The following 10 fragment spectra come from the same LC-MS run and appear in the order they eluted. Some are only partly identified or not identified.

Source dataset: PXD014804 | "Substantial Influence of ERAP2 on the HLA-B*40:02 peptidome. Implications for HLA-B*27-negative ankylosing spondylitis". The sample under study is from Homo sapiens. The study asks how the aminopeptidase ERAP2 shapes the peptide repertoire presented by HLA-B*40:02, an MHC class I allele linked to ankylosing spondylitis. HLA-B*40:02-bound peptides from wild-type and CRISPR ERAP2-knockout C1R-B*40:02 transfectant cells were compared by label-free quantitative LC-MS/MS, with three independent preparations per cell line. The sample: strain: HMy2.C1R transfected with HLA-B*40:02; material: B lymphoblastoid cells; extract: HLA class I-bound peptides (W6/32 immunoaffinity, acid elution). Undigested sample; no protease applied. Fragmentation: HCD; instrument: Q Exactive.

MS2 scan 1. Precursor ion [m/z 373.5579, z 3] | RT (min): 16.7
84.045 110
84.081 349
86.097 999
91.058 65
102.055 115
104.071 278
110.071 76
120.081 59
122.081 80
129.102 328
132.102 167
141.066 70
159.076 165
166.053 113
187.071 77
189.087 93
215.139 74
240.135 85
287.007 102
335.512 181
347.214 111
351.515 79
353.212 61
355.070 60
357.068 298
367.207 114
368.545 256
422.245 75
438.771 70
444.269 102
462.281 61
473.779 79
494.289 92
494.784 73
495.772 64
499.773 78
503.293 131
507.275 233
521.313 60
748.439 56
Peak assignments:
166.053	y1
422.245	y3
521.313	y4
748.439	y6
438.771	y7 2+
503.293	y8 2+
494.289	y8-H2O 2+
494.784	y8-NH3 2+
215.139	a2
84.045	Imm-E-H2O
84.081	Imm-K-NH3
86.097	Imm-L/I
102.055	Imm-E
Leading candidate: IEKNIVKKM(+15.99) 0.99
Protein: Midasin (MDN1, Q9NU22)

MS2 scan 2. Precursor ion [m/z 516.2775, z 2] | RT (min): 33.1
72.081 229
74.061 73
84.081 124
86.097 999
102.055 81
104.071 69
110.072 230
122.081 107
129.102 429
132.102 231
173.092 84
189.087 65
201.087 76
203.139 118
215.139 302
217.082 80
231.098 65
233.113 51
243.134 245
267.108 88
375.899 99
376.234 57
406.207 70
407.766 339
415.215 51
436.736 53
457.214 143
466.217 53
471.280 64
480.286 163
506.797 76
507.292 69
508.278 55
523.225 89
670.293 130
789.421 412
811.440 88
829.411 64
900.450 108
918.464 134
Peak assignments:
132.102	y1
203.139	y2
789.421	y7
918.464	y8
243.134	b2
829.411	b7
415.215	b7 2+
900.450	b8
406.207	b7-H2O 2+
215.139	a2
173.092	int. TA
231.098	int. ET
74.061	Imm-T
86.097	Imm-L/I
102.055	Imm-E
Leading candidate: IETNRNTAL 0.98

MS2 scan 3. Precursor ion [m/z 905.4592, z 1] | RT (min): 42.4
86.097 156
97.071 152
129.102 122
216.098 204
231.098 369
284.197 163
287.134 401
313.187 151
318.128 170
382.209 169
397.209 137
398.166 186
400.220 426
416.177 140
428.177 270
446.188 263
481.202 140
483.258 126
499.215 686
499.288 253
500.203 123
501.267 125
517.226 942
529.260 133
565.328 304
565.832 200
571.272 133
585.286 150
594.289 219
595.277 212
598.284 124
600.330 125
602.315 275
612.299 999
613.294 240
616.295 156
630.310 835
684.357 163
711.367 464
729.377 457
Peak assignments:
231.098	b2
318.128	b3
446.188	b4
517.226	b5
630.310	b6
729.377	b7
428.177	b4-H2O
499.215	b5-H2O
500.203	b5-NH3
612.299	b6-H2O
711.367	b7-H2O
602.315	a6
216.098	int. SQ
284.197	int. ALV
287.134	int. SQA
313.187	int. QAL
400.220	int. SQAL
416.177	int. ESQA
86.097	Imm-L/I
Leading candidate: TESQALVSA 0.99
Protein: Kinetochore-associated protein NSL1 homolog (NSL1, Q96IY1)

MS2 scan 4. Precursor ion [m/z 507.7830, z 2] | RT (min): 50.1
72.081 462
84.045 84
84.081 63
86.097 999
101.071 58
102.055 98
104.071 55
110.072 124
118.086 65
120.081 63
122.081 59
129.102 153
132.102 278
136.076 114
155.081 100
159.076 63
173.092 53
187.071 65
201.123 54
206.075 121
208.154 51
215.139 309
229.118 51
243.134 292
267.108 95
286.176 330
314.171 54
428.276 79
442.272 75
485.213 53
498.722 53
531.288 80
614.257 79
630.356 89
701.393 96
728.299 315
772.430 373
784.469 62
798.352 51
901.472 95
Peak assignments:
132.102	y1
531.288	y4
630.356	y5
701.393	y6
772.430	y7
901.472	y8
243.134	b2
314.171	b3
215.139	a2
286.176	a3
72.081	Imm-V
84.045	Imm-E-H2O
86.097	Imm-L/I
101.071	Imm-Q
102.055	Imm-E
Leading candidate: IEAAVQDRL 0.60; or LEAGLQRDL 0.30; or LEAADNLRL 0.05

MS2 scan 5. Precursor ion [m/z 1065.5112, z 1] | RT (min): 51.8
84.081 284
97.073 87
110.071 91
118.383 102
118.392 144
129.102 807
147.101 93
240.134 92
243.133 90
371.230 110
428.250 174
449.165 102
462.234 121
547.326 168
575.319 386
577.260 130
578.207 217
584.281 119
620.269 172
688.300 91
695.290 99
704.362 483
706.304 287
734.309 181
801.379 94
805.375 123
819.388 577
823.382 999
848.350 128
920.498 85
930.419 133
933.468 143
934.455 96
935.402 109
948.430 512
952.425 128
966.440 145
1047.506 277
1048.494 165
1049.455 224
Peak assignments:
695.290	y6
823.382	y7
952.425	y8
243.133	b2
371.230	b3
428.250	b4
575.319	b5
704.362	b6
819.388	b7
948.430	b8
805.375	y7-H2O
935.402	y8-NH3
801.379	b7-H2O
930.419	b8-H2O
547.326	a5
1047.506	p-H2O
449.165	int. GFED
462.234	int. EKGF
84.081	Imm-K-NH3
Leading candidate: LEKGFEDEV 0.99
Protein: eIF5-mimic protein 2 (BZW1, Q7L1Q6)

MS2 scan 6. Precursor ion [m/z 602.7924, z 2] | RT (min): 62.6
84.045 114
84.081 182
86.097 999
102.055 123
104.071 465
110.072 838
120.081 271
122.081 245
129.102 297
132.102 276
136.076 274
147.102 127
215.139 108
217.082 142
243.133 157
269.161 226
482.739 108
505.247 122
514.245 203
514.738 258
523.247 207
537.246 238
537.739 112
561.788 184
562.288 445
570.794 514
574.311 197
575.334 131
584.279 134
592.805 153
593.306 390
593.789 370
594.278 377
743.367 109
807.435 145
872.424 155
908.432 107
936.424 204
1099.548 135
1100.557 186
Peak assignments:
132.102	y1
269.161	y2
936.424	b7
537.246	b8 2+
872.424	b7-CH4SO
908.432	a7
570.794	p-CH4SO 2+
593.789	p-H2O 2+
594.278	p-NH3 2+
84.045	Imm-E-H2O
86.097	Imm-L/I
102.055	Imm-E
110.072	Imm-H
120.081	Imm-F
Leading candidate: QEIRDM(+15.99)FHL 0.85; or something unlisted 0.15
Protein: Uridine-cytidine kinase 1 (UCK1, Q9HA47)

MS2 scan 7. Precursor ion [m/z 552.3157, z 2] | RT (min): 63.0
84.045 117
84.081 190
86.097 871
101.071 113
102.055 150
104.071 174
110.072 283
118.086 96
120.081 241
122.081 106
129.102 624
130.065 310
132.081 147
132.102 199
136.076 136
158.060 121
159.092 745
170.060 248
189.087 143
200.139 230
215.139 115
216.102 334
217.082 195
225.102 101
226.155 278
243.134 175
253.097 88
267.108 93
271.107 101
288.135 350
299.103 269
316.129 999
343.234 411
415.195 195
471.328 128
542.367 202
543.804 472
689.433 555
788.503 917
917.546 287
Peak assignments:
118.086	y1
343.234	y3
471.328	y4
542.367	y5
689.433	y6
788.503	y7
917.546	y8
316.129	b2
415.195	b3
288.135	a2
543.804	p-NH3 2+
200.139	int. AK
226.155	int. KP
84.045	Imm-E-H2O
84.081	Imm-K-NH3
102.055	Imm-E
120.081	Imm-F
159.092	Imm-W
Leading candidate: WEVFAKPKV 0.99
Protein: NADH dehydrogenase [ubiquinone] 1 alpha subcomplex subunit 11 (NDUFA11, Q86Y39)

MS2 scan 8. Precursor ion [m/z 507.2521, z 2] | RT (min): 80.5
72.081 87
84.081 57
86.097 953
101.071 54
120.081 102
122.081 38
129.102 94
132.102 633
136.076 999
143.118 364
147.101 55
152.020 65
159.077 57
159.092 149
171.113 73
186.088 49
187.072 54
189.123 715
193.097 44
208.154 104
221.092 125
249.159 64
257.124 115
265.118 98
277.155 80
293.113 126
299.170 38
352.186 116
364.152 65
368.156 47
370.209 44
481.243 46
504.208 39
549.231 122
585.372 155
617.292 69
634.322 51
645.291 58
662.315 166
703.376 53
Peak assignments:
132.102	y1
189.123	y2
352.186	y3
293.113	b2
364.152	b3
549.231	b5
662.315	b6
171.113	y2-H2O
645.291	b6-NH3
265.118	a2
634.322	a6
186.088	int. GQ
193.097	int. YG-CO
221.092	int. YG
249.159	int. LY-CO
257.124	int. AGQ
277.155	int. LY
299.170	int. GQL
370.209	int. AGQL
86.097	Imm-L/I
101.071	Imm-Q
136.076	Imm-Y
Leading candidate: YEAGQLYGL 0.99
Protein: La-related protein 1 (LARP1, Q6PKG0)

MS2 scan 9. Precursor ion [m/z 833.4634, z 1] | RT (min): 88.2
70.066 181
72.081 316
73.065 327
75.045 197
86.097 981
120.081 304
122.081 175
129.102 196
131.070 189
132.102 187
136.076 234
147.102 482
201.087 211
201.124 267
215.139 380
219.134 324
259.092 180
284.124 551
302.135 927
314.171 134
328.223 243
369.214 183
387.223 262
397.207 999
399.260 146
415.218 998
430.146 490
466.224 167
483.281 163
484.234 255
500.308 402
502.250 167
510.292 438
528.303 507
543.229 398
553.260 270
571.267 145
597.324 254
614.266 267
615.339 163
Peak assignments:
132.102	y1
219.134	y2
201.087	b2
302.135	b3
415.218	b4
528.303	b5
615.339	b6
201.124	y2-H2O
397.207	b4-H2O
510.292	b5-H2O
597.324	b6-H2O
387.223	a4
500.308	a5
215.139	int. TL
328.223	int. TLL
86.097	Imm-L/I
Leading candidate: AETLLSSL 0.99
Protein: Protein OS-9 (OS9, Q13438)

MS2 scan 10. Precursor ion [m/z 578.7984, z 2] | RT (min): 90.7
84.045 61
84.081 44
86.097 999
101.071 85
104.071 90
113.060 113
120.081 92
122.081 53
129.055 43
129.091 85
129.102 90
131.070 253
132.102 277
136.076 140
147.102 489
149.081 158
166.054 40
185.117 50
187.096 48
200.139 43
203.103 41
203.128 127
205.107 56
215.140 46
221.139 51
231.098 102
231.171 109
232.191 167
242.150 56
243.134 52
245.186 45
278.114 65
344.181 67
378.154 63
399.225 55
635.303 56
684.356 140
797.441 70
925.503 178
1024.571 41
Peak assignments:
132.102	y1
245.186	y2
231.098	b2
344.181	b3
635.303	b5
203.103	a2
84.045	Imm-E-H2O
86.097	Imm-L/I
101.071	Imm-Q
136.076	Imm-Y
Leading candidate: TELYQYNIL 0.99
Protein: Superkiller complex protein 3 (SKIC3, Q6PGP7)
Another precursor seems to contribute: KEPESILQVL/2 at m/z 578.33, with y2 231.171, b6 684.356, b7 797.441, b8 925.503, b9 1024.571